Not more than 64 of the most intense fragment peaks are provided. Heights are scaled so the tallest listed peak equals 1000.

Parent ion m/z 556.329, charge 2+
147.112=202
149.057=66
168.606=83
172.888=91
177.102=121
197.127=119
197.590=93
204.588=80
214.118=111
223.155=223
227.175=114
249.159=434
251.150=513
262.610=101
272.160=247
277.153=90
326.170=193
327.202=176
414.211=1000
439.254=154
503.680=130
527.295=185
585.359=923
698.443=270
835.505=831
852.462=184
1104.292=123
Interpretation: YLHIPDIIK 99%
Modifications: none
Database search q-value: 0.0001
From protein: Pyruvate carboxylase, mitochondrial (PC, P11498)
Residues: 96-104
Observed mass: 1110.643 Da
Specificity: one end was not made by the enzyme
What each peak is:
y1	147.112
y5	585.359
y6	698.443
y7	835.505
b2	277.153
b3	414.211
b4	527.295
b7	852.462
a2	249.159
internal-LH-28	223.155
internal-II	227.175
internal-LH	251.150
internal-IPD	326.170
internal-IPDI	439.254

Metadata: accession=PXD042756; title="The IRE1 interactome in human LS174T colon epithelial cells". The biological source of the sample is Homo sapiens. Doxycycline-induced IRE1-FLAG pulldown with anti-FLAG on streptavidin beads, on-bead trypsin digestion, Q Exactive Orbitrap LC-MS, label-free quantification. Sample details: strain: LS174T; material: colon epithelial cell line. Protease for the digest: trypsin. Instrument of acquisition: Q Exactive. These are deconvoluted peaks, so an ion of higher charge, the precursor included, can appear at its 1+ m/z.